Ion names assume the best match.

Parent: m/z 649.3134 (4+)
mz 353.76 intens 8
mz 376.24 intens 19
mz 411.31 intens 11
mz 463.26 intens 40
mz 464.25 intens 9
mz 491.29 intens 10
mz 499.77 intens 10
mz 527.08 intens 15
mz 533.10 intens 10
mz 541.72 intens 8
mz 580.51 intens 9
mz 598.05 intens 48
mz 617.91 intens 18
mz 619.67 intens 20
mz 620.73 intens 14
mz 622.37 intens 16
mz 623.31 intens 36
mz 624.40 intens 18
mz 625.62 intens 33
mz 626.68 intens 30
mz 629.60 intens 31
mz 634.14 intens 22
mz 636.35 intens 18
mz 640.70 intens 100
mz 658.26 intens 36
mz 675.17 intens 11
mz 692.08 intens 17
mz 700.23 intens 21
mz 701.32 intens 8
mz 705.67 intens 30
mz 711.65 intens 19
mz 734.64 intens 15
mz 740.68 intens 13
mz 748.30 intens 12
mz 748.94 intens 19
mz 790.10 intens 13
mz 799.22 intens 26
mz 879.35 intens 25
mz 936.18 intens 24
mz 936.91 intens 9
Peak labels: {"376.24": "y1", "463.26": "y2", "464.25": "y2 13C", "533.10": "b13 3+", "598.05": "b9 2+", "623.31": "y3", "624.40": "y3 13C", "658.26": "b16 3+", "675.17": "b11 2+", "700.23": "b4", "701.32": "b4 13C", "748.30": "b12 2+", "799.22": "b13 2+", "879.35": "b14 2+", "936.18": "b15 2+"}
Peptide candidates:
* (tmt)-HFADQHSAAPGFTC(cam)NTC(cam)SK(tmt) (99%)
Mods: a TMT 6/10/11-plex tag on the N-terminus, carbamidomethylation on C14, carbamidomethylation on C17 and a TMT 6/10/11-plex tag on K19
Chemical formula: C105[13C]8H170N30[15N]2O34S2
Calculated monoisotopic mass: 2593.2208 Da
Matched intensity: 40%
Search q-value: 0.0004
Source protein: Protein FAM221A (FAM221A, A4D161)
Organism: Homo sapiens
Observed mass: 2593.224 Da
Order not fixed by the main ion series: H1-D4, Q5-A9, P10-G11

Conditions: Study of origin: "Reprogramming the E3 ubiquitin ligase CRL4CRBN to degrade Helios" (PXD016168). Sample origin: Homo sapiens. Recorded for this sample: run type: fraction series; strain: Jurkat; material: cells; health: T-cell acute lymphoblastic leukemia cell line; time: 4 hours; tmt channels: vehicle (DMSO) x3, ALV1 1 µM, ALV2 1 µM; fraction: 1. Digestion enzyme: trypsin. Precursors were fragmented using CID; instrument: Orbitrap Fusion Lumos. Expect fragment mass errors of up to 0.5 m/z.